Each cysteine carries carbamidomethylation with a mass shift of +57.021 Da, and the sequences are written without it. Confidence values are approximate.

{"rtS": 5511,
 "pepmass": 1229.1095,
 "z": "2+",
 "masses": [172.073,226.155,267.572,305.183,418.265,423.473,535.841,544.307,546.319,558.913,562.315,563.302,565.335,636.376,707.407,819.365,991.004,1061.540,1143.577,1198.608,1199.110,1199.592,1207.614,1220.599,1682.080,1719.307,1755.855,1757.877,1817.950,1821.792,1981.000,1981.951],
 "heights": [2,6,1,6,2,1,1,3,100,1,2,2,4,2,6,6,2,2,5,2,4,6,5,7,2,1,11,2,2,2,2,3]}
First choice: (carb)-QFGTPKPCQYCNIIAAFIGTK (fairly confident, 90%)
Molecular formula: C110H169N29O31S2
Explained intensity: 28%
From protein: Protein FAM76B (FAM76B, Q5HYJ3)
Protein's organism: Homo sapiens
Measured neutral mass: 2456.204 Da
Stretches of unproven order: F2-T4, P5-K6, P7-I13, G19-K21
Peak identities:
305.183 → y3
418.265 → y4
565.335 → y5
636.376 → y6
707.407 → y7
1755.855 → y15
1981.000 → y17
991.004 → y17(2+)
1143.577 → y20(2+)
172.073 → b1
819.365 → b13(2+)
1061.540 → y19-17(2+)
1220.599 → precursor-17(2+)

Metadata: Sampled organism(s): Homo sapiens. Conditions of this sample: strain: U2OS; treatment: untreated; time: 0 h; extract: His10-SUMO-2 conjugate purification (denaturing). Cleavage enzyme: trypsin. Fragmentation method: HCD.